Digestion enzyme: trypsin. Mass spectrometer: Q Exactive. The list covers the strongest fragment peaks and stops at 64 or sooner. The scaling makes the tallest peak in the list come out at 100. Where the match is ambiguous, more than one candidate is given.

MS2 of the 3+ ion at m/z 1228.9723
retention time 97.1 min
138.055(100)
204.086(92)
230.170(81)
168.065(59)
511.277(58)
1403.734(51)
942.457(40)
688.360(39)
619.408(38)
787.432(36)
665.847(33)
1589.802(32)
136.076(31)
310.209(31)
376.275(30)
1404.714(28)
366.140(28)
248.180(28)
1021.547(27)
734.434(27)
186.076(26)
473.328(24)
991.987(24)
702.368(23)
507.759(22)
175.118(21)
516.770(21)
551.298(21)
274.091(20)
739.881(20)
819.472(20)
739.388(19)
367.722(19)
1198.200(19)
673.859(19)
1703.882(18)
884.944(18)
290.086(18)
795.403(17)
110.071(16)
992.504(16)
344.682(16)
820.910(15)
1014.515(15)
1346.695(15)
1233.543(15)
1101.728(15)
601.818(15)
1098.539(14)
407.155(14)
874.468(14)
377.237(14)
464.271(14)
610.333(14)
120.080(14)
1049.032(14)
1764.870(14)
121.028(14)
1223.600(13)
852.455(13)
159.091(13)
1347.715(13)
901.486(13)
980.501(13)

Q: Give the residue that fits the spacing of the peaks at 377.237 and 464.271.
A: With a residue mass of 87.032, serine (S) matches the gap of 87.034.

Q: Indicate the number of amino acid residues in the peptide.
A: The peptide is 29 residues long.

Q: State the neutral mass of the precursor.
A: M = (m/z − 1.00728) × 3 = 3683.895 Da.

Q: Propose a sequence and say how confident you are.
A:
  [+229.1629]-FSSHVSGTLGQFYQDVLWGPLDTADDSK[+229.1629]R (good)

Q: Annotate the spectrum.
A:
175.118: y1
619.408: y3
310.209: y3 2+
734.434: y4
367.722: y4 2+
1021.547: y7
511.277: y7 2+
1346.695: y10
673.859: y10 2+
1403.734: y11
702.368: y11 2+
1589.802: y12
795.403: y12 2+
901.486: y14 2+
377.237: b1
464.271: b2
551.298: b3
688.360: b4
344.682: b4 2+
787.432: b5
874.468: b6
516.770: b8 2+
601.818: b10 2+
665.847: b11 2+
739.388: b12 2+
820.910: b13 2+
884.944: b14 2+
942.457: b15 2+
991.987: b16 2+
1014.515: b8-H2O
507.759: b8-H2O 2+
407.155: internal-YQD
110.071: immonium H
120.080: immonium F
136.076: immonium Y
159.091: immonium W
230.170: intact tag